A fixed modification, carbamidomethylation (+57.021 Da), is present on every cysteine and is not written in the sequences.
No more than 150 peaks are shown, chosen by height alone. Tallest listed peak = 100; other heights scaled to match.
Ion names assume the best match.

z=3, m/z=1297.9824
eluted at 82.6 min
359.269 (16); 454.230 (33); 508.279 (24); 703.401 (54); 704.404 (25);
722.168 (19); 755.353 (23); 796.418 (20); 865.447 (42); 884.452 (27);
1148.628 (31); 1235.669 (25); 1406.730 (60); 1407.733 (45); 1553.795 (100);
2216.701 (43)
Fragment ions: y3+ +IVK = 359.269, y6+ +SEQ = 703.401, y10+ = 1148.628, y11+ +S = 1235.669, y13+ +GN = 1406.730, y14+ +F = 1553.795, b9+ = 884.452, internal PVEQ = 454.230, internal PPAEI = 508.279, y6+ iso1 = 704.404, y13+ iso1 = 1407.733
Possible sequences:
  ASAFPPAEIGGATAPVEQVTESVEFGNSAQFVSEQIVK, 0.60
Measured neutral mass: 3890.925 Da

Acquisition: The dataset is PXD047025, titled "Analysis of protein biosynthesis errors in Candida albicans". The sample analysed here came from Candida albicans. The study develops mass spectrometry and bioinformatics pipelines to detect low-level amino acid misincorporation across the Candida albicans proteome. It compares a wild-type strain with an engineered strain that misincorporates leucine at high levels at CUG codons. Each lysate was split into 8 gel fractions, and the fractions were reinjected using exclusion lists. Peptides were produced with trypsin as the protease. Spectrometer: Q Exactive.